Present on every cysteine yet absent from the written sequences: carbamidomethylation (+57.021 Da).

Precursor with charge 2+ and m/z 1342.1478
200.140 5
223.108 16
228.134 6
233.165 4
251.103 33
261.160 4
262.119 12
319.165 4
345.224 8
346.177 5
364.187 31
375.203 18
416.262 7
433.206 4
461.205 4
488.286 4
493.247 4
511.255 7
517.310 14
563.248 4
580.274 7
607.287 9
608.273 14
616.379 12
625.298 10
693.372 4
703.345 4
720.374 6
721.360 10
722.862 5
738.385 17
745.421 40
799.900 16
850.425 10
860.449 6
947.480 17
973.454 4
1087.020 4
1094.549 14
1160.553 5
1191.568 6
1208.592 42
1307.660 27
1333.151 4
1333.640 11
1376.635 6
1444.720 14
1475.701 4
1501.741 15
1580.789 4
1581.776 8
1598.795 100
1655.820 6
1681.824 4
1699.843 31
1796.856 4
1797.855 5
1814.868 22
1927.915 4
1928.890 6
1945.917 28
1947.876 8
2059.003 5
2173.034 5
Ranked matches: {"SYLFNIMDTPGHVNFSDEVTAGLR": "secure"}
Modified residues: none
Chemical formula: C119H179N31O38S
Calculated monoisotopic mass: 2682.2748 Da
Explained intensity: 95%
Organism: Mus musculus
Precursor neutral mass: 2682.281 Da
Ion assignments:
  345.224 y3
  416.262 y4
  517.310 y5
  616.379 y6
  745.421 y7
  860.449 y8
  947.480 y9
  1094.549 y10
  1208.592 y11
  1307.660 y12
  1444.720 y13
  722.862 y13++
  1501.741 y14
  1598.795 y15
  799.900 y15++
  1699.843 y16
  850.425 y16++
  1814.868 y17
  1945.917 y18
  973.454 y18++
  2059.003 y19
  2173.034 y20
  1087.020 y20++
  1160.553 y21++
  251.103 b2
  364.187 b3
  511.255 b4
  625.298 b5
  738.385 b6
  1376.635 b12
  1475.701 b13
  1191.568 y11-NH3
  1580.789 y15-H2O
  1581.776 y15-NH3
  1681.824 y16-H2O
  1796.856 y17-H2O
  1797.855 y17-NH3
  1927.915 y18-H2O
  1928.890 y18-NH3
  346.177 b3-H2O
  493.247 b4-H2O
  607.287 b5-H2O
  608.273 b5-NH3
  720.374 b6-H2O
  721.360 b6-NH3
  223.108 a2
  1333.151 p-H2O++
  1333.640 p-NH3++
  200.140 int NI-CO
  228.134 int NI
  233.165 int LF-CO
  261.160 int LF
  262.119 int FN
  375.203 int LFN
  461.205 int IMDT
  488.286 int LFNI

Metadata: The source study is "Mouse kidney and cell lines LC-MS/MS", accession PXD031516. Organism(s): Mus musculus. Recorded for this sample: genotype: wild type. The protease here was trypsin. Method used for fragmentation: HCD.